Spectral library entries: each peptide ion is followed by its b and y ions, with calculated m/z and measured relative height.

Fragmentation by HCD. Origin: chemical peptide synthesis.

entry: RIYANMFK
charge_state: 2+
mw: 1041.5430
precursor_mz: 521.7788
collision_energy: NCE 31
mz_array: [749.376,618.336,147.113,896.445,294.181,504.293,425.222,433.256,309.672,773.365,886.449,539.265,270.192,610.302]
intensity_array: [1.000,0.940,0.420,0.420,0.360,0.120,0.060,0.060,0.030,0.030,0.030,0.020,0.010,0.010]
assignment: ["b6","b5","y1","b7","y2","b4","y3","b3","b5^2+","y6","y7","y4","b2","y5"]

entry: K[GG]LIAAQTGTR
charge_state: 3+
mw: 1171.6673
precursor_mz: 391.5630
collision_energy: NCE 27
mz_array: [434.236,333.188,540.350,175.119,469.313,611.388,356.229,562.294,704.369,633.331,276.167,739.446,817.453]
intensity_array: [1.000,0.610,0.460,0.450,0.410,0.350,0.340,0.220,0.170,0.140,0.070,0.070,0.070]
assignment: ["y4","y3","b4","y1","b3","b5","b2","y5","y7","y6","y2","b6","y8"]

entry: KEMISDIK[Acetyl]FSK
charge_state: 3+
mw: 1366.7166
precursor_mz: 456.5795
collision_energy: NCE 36
mz_array: [551.319,381.213,234.145,147.113,704.328,389.185,258.145,502.269,664.403,589.301,779.430,276.163,866.462]
intensity_array: [1.000,0.740,0.580,0.530,0.460,0.450,0.240,0.210,0.150,0.070,0.070,0.050,0.040]
assignment: ["y4","y3","y2","y1","b6","b3","b2","b4","y5","b5","y6","y4^2+","y7"]

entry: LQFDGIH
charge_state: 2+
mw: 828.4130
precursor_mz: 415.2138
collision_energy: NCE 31
mz_array: [156.077,588.278,326.182,441.209,242.150,269.161,716.336,561.267]
intensity_array: [1.000,0.270,0.200,0.140,0.130,0.050,0.030,0.010]
assignment: ["y1","y5","y3","y4","b2","y2","y6","b5"]

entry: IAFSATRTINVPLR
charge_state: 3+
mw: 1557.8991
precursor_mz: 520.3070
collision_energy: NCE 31
mz_array: [687.896,723.415,614.362,185.128,570.846,535.327,175.119,385.256,598.367,484.324]
intensity_array: [1.000,0.540,0.400,0.150,0.140,0.050,0.040,0.040,0.030,0.010]
assignment: ["y12^2+","y13^2+","y11^2+","b2","y10^2+","y9^2+","y1","y3","y5","y4"]

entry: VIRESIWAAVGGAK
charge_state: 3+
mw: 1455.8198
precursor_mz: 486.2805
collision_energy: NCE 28
mz_array: [573.336,698.420,502.298,332.193,431.261,759.415,585.336,442.753,147.113,884.499,380.211,478.272,622.841,955.536,275.171,679.383,1026.573,218.150,213.160,216.134,287.171,293.171,369.261,513.790,251.653,498.303]
intensity_array: [1.000,0.890,0.790,0.390,0.380,0.350,0.320,0.170,0.160,0.150,0.120,0.120,0.070,0.070,0.060,0.060,0.050,0.040,0.030,0.030,0.030,0.030,0.030,0.030,0.020,0.020]
assignment: ["y7","b6","y6","y4","y5","y8","b5","b7^2+","y1","b7","y8^2+","b8^2+","y12^2+","b8","y3","y13^2+","b9","y2","b2","y5^2+","y7^2+","b5^2+","b3","b9^2+","y6^2+","b4"]

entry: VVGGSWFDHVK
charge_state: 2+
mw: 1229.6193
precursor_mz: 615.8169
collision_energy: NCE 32
mz_array: [1032.490,199.144,383.240,645.336,516.749,831.415,498.267,566.283,975.468,147.113,1131.558,918.447,246.181,488.238,256.166,459.727,985.453,416.211]
intensity_array: [1.000,0.250,0.200,0.160,0.130,0.110,0.100,0.100,0.100,0.090,0.090,0.070,0.050,0.040,0.030,0.030,0.030,0.020]
assignment: ["y9","b2","y3","y5","y9^2+","y6","y4","y10^2+","y8","y1","y10","y7","y2","y8^2+","b3","y7^2+","b9","y6^2+"]

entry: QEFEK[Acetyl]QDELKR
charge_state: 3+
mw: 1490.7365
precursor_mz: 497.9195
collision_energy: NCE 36
mz_array: [660.367,788.426,175.119,545.341,479.769,416.298,303.214,958.532,544.291,617.825,330.687,208.653,394.717,258.108,1087.574,273.174,405.177,704.325]
intensity_array: [1.000,0.730,0.630,0.570,0.510,0.450,0.320,0.230,0.160,0.110,0.100,0.070,0.070,0.060,0.060,0.030,0.030,0.010]
assignment: ["y5","y6","y1","y4","y7^2+","y3","y2","y7","y8^2+","y9^2+","y5^2+","y3^2+","y6^2+","b2","y8","y4^2+","b3","b5"]

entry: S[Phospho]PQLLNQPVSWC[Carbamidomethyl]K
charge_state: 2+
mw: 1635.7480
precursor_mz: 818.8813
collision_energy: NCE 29
mz_array: [776.376,1131.562,1244.646,1018.477,580.255,393.117,307.143,506.201,493.223,735.382,904.435,861.387,147.113,265.058,619.285,1372.704]
intensity_array: [1.000,0.930,0.910,0.840,0.560,0.530,0.370,0.270,0.260,0.150,0.150,0.100,0.090,0.080,0.070,0.050]
assignment: ["y6","y9","y10","y8","y4","b3","y2","b4","y3","y12^2+","y7","b7","y1","b2","b5","y11"]

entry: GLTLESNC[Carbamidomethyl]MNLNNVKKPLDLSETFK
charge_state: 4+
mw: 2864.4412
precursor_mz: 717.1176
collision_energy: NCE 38
mz_array: [1049.551,272.160,171.113,294.181,147.113,724.388,395.229,1177.646,611.304,839.415,1305.741,952.499,930.515,524.271,525.279,816.951,873.493,589.327,996.035,1076.050,759.930,514.287,653.374,1404.810,385.245,752.389,781.400]
intensity_array: [1.000,0.480,0.470,0.350,0.330,0.320,0.290,0.290,0.260,0.230,0.160,0.120,0.110,0.100,0.100,0.100,0.090,0.080,0.070,0.050,0.040,0.030,0.030,0.030,0.020,0.020,0.020]
assignment: ["y9","b3","b2","y2","y1","y6","y3","y10","y5","y7","y11","y8","y16^2+","y4","y9^2+","y14^2+","y15^2+","y10^2+","y17^2+","y18^2+","y13^2+","b5","y11^2+","y12","b4","b20^3+","b21^3+"]

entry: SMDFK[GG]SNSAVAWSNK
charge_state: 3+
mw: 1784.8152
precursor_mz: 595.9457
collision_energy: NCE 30
mz_array: [605.304,704.373,534.267,348.188,219.080,775.410,334.107,1063.517,261.156,862.442,653.331,147.113,976.485,1082.457,784.379,723.313,726.865,810.345,131.081,352.690,481.175,303.156]
intensity_array: [1.000,0.680,0.550,0.410,0.310,0.260,0.250,0.210,0.170,0.170,0.130,0.110,0.080,0.080,0.070,0.060,0.060,0.040,0.030,0.030,0.030,0.020]
assignment: ["y5","y6","y4","y3","b2","y7","b3","y10","y2","y8","y11^2+","y1","y9","b9","y13^2+","b5","y12^2+","b6","y2^2+","y6^2+","b4","y5^2+"]

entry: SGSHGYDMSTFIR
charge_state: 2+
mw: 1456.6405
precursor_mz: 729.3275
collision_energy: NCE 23
mz_array: [613.785,1089.503,369.152,657.301,1032.482,754.392,869.419,426.173,704.263,589.237,175.119,623.351,1283.536,685.812,288.203,435.271,1023.384]
intensity_array: [1.000,0.940,0.470,0.420,0.320,0.300,0.300,0.260,0.240,0.210,0.140,0.110,0.110,0.100,0.050,0.050,0.050]
assignment: ["y10^2+","y9","b4","y11^2+","y8","y6","y7","b5","b7","b6","y1","y5","b12","y12^2+","y2","y3","b10"]

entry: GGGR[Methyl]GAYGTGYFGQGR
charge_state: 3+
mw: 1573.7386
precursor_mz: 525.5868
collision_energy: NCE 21
mz_array: [564.289,417.220,282.648,848.401,784.374,506.236,727.352,1011.464,791.379,579.770,364.180,424.704,690.332,392.690,396.193,443.214,633.310,360.199,232.140,470.247,345.670,885.421,942.443,471.725,317.159,608.281]
intensity_array: [1.000,0.810,0.300,0.300,0.290,0.240,0.220,0.220,0.170,0.150,0.130,0.120,0.100,0.090,0.090,0.090,0.090,0.060,0.050,0.050,0.030,0.030,0.030,0.020,0.010,0.010]
assignment: ["y5","y4","y5^2+","b10","y7","b11^2+","y6","b11","b9","b12^2+","y6^2+","b10^2+","b8","y7^2+","b9^2+","y8^2+","b7","y3","y2","b6","b8^2+","y8","y9","y9^2+","b7^2+","b13^2+"]

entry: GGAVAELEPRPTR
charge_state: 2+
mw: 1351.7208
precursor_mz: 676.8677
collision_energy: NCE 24
mz_array: [626.373,727.362,434.754,980.516,373.219,175.119,598.320,485.235,1178.616,285.156,356.193,755.416,186.087,1068.580,584.328,868.500,534.793,619.846]
intensity_array: [1.000,0.460,0.220,0.150,0.130,0.120,0.100,0.090,0.080,0.070,0.070,0.060,0.050,0.050,0.040,0.040,0.030,0.030]
assignment: ["y5","b8","y7^2+","b10","y3","y1","b7","b6","b12","b4","b5","y6","b3","y9","y10^2+","y7","y9^2+","y11^2+"]